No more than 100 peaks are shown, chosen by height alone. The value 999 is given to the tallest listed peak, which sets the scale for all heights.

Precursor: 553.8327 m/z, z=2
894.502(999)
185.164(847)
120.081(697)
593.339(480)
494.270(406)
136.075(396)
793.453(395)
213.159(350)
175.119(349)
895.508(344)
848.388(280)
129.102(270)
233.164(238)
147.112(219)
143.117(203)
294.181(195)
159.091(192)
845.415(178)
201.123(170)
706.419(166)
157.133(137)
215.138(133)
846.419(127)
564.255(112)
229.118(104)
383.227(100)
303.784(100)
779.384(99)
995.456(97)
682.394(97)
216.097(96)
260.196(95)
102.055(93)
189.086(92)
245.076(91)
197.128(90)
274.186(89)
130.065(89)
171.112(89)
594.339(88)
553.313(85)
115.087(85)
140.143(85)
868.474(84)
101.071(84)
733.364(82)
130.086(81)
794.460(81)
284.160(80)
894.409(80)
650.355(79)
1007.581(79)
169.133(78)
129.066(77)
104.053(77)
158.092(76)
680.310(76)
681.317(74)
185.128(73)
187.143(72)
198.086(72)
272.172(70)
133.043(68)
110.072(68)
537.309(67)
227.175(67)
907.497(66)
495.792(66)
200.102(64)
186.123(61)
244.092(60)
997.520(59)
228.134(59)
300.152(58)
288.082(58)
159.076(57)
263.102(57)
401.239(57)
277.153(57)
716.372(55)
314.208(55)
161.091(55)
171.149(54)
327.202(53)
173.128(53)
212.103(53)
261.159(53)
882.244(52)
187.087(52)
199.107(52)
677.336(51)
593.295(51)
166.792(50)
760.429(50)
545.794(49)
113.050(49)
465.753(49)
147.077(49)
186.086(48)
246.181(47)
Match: VLTSLVGYVR - 0.99
PTMs: none
Theoretical neutral mass: 1105.6495 Da
Mass error: +1.2 ppm
Matched intensity: 40%
Protein: Exocyst complex component 5 (LOC116299621, A0A6P8I6D6)
Residues: 540-549
Precursor neutral mass: 1105.651 Da
Ions assigned: 175.119 [y1]; 274.186 [y2]; 494.270 [y4]; 593.339 [y5]; 706.419 [y6]; 793.453 [y7]; 894.502 [y8]; 1007.581 [y9]; 213.159 [b2]; 314.208 [b3]; 401.239 [b4]; 158.092 [y1-NH3]; 383.227 [b4-H2O]; 185.164 [a2]; 136.075 [Imm-Y]; 594.339 [y5 13C]; 794.460 [y7 13C]; 895.508 [y8 13C]

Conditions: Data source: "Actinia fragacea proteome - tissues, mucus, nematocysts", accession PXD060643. In terms of species, the sample is from Actinia fragacea. Recorded for this sample: material: nematocysts; extract: SDT buffer protein extract, trypsin digest. Protease for the digest: trypsin. Instrument = Q Exactive HF.